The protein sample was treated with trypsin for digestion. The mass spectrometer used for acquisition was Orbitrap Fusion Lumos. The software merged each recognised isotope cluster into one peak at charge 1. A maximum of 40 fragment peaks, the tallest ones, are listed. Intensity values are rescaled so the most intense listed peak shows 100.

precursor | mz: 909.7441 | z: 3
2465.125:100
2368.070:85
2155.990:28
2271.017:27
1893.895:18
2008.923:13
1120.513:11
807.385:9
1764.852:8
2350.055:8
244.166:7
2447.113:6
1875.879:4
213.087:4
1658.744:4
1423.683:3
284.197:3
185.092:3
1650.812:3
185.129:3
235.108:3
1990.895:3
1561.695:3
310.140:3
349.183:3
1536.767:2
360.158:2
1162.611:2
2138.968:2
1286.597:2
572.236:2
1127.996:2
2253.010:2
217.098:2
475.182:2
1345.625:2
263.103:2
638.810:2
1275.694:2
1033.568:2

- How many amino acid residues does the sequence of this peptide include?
  Number of residues: 23.

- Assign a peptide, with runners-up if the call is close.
  FDPPDFDENNLFRPTDEISESSR
Posterior probability: 0.99

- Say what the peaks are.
  * 185.092 = int. DP-CO
* 213.087 = int. DP
* 235.108 = a2
* 263.103 = b2
* 310.140 = int. DPP
* 349.183 = y3
* 360.158 = b3
* 475.182 = int. PDFD
* 572.236 = b5
* 638.810 = y11++
* 807.385 = y7
* 1120.513 = y10
* 1423.683 = y12
* 1536.767 = y13
* 1650.812 = y14
* 1764.852 = y15
* 1875.879 = y16-H2O
* 1893.895 = y16
* 1990.895 = y17-H2O
* 2008.923 = y17
* 2138.968 = y18-NH3
* 2155.990 = y18
* 2253.010 = y19-H2O
* 2271.017 = y19
* 2350.055 = y20-H2O
* 2368.070 = y20
* 2447.113 = y21-H2O
* 2465.125 = y21

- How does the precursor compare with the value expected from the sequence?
  A theoretical m/z of 909.7438 puts the error at +0.3 ppm.

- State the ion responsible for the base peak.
  The peak at m/z 2465.125 is y21: the last 21 residues (PPDFDENNLFRPTDEISESSR), charge 1+.

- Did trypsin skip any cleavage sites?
  No, none.